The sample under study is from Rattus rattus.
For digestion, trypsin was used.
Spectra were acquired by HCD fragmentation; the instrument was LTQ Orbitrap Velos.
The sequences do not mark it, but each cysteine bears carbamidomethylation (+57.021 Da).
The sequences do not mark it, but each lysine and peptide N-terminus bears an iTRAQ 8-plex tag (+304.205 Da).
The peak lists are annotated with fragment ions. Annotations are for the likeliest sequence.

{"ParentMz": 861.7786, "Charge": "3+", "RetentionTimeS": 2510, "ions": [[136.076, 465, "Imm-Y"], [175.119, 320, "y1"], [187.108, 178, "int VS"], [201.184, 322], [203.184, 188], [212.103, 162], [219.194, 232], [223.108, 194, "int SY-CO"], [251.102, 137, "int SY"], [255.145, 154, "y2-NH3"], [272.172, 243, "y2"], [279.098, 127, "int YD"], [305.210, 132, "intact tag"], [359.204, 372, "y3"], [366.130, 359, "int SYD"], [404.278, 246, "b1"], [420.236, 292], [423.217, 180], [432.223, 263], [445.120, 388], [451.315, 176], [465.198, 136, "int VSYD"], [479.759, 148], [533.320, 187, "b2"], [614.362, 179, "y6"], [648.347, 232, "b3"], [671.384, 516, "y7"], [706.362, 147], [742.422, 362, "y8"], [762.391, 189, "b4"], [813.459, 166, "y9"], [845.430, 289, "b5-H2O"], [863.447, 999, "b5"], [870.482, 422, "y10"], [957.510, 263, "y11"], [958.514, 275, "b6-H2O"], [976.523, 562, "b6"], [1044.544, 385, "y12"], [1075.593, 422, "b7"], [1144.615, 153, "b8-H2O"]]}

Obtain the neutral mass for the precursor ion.
M = (m/z − 1.00728) × 3 = 2582.314 Da.

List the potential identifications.
VEDNTLVSYDVSSGAAGGVVSPR [firm]

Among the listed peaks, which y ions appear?
y1, y2, y3, y6, y7, y8, y9, y10, y11 and y12.

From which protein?
StAR-related lipid transfer protein 3 (Stard3, A0A9K3Y7H2, Rattus norvegicus), residues 324 to 346.

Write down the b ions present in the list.
b1, b2, b3, b4, b5, b6 and b7.

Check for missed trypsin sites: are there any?
Zero.